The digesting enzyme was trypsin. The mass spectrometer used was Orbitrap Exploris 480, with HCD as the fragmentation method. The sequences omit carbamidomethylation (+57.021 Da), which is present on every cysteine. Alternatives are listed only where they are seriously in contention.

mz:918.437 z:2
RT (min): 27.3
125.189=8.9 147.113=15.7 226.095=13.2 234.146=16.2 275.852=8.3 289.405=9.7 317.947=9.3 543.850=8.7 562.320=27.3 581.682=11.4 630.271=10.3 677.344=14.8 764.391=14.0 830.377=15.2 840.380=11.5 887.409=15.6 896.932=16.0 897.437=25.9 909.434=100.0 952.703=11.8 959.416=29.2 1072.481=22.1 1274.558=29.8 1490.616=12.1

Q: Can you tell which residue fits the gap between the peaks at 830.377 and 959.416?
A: The observed gap, 129.039, agrees with the residue mass of glutamate (E), 129.043.

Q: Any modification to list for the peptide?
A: Modified: yes (deamidation on N11).

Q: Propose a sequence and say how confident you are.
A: RQSEEAEELSN[+0.9840]TNLSK
Conf.: confident, 99%

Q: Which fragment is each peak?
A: 147.113 -> y1; 234.146 -> y2; 562.320 -> y5; 677.344 -> y6; 764.391 -> y7; 830.377 -> b7; 840.380 -> y15²⁺; 909.434 -> p-H2O²⁺; 959.416 -> b8; 1072.481 -> b9; 1274.558 -> b11

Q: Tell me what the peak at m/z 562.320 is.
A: Assignment for m/z 562.320: y5, i.e. the last 5 residues (TNLSK), charge 1+.

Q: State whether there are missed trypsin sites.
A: It contains 1, located after R1.

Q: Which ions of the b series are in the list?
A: b7, b8, b9 and b11.

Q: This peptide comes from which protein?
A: Myosin-4-like (LOC110075059, A0ABM5FM93, Pogona vitticeps), residues 1883 to 1898; the same sequence is also encoded elsewhere (other genes: 3).